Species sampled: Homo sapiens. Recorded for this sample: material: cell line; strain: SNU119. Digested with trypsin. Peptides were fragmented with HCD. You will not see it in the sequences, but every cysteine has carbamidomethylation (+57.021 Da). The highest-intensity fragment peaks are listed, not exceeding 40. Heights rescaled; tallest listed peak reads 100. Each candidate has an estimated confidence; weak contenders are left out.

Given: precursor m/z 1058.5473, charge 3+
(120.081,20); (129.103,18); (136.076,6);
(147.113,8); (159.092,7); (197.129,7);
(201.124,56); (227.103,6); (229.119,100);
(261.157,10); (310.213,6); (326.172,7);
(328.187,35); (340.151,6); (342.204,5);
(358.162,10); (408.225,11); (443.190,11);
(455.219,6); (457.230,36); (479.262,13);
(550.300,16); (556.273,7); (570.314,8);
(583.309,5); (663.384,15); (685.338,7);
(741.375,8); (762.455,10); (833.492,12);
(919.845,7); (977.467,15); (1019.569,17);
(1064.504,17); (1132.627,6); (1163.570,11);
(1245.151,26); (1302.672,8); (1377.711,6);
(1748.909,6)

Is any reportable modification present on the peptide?
The answer is no.

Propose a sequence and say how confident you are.
- DLVELDPEVEGTKPSATEMIWAVLAAFNK: very strong, 99%

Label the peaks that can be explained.
m/z 147.113: y1
m/z 261.157: y2
m/z 408.225: y3
m/z 479.262: y4
m/z 550.300: y5
m/z 663.384: y6
m/z 762.455: y7
m/z 833.492: y8
m/z 1019.569: y9
m/z 1748.909: y16
m/z 1245.151: y23 2+
m/z 229.119: b2
m/z 328.187: b3
m/z 457.230: b4
m/z 570.314: b5
m/z 685.338: b6
m/z 129.103: y1-H2O
m/z 201.124: a2
m/z 227.103: int(PE)
m/z 326.172: int(LDP)
m/z 340.151: int(ELD-H2O)
m/z 342.204: int(LVE)
m/z 358.162: int(ELD)
m/z 120.081: F immonium
m/z 159.092: W immonium

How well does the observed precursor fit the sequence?
The theoretical m/z is 1058.5407, which gives an error of +6.3 ppm.

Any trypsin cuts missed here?
None.

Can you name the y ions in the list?
y1, y2, y3, y4, y5, y6, y7, y8, y9, y16 and y23.

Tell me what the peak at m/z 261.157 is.
The ion at m/z 261.157 is y2, corresponding to the last 2 residues (NK), charge 1+.